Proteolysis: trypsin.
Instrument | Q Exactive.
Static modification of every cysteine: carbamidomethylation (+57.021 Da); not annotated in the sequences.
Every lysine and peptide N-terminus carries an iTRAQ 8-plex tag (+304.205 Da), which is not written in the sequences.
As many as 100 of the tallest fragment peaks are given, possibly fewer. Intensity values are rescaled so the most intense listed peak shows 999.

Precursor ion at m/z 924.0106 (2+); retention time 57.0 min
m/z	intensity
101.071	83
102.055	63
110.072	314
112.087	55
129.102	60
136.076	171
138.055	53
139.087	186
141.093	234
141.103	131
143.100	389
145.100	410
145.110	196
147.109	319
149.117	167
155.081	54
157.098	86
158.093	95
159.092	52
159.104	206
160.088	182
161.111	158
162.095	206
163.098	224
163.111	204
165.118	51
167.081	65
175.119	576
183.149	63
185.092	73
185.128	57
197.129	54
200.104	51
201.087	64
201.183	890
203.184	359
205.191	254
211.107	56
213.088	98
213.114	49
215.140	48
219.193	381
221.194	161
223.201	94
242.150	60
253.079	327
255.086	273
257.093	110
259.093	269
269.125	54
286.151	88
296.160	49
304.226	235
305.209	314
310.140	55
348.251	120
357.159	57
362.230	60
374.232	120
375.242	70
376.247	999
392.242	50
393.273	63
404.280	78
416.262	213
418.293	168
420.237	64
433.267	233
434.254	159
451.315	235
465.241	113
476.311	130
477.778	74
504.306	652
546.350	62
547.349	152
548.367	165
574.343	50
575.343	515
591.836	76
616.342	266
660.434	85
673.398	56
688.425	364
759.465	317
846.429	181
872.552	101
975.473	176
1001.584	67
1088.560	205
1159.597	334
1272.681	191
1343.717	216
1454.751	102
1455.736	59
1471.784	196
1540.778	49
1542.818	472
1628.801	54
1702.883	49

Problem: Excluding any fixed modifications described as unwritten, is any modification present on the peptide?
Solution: No modifications to list.

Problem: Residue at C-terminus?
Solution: Arginine, i.e. R.

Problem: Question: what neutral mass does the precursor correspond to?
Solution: 1846.007 Da, calculated as (m/z − 1.00728) × 2.

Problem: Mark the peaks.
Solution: {"175.119": "y1 +R", "416.262": "y3 +LQ", "616.342": "y5 +AE", "846.429": "y7 +TE", "975.473": "y8 +E", "1088.560": "y9 +I", "1159.597": "y10 +A", "1272.681": "y11 +L", "1343.717": "y12 +A", "1471.784": "y13 +Q", "376.247": "b1 +A", "504.306": "b2 +Q", "575.343": "b3 +A", "688.425": "b4 +L", "759.465": "b5 +A", "872.552": "b6 +I", "1001.584": "b7 +E", "158.093": "y1-NH3", "286.151": "y2-NH3", "1454.751": "y13-NH3", "348.251": "a1", "476.311": "a2", "547.349": "a3", "660.434": "a4", "101.071": "Q immonium", "102.055": "E immonium", "112.087": "R-NH3 immonium"}

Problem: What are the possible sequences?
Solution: AQALAIETEAELQR (confidence 0.99)

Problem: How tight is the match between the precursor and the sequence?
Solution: The m/z calculates to 924.0124, so the error is -2.0 ppm.

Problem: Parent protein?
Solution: Major vault protein (MVP, Q14764), residues 748 to 761.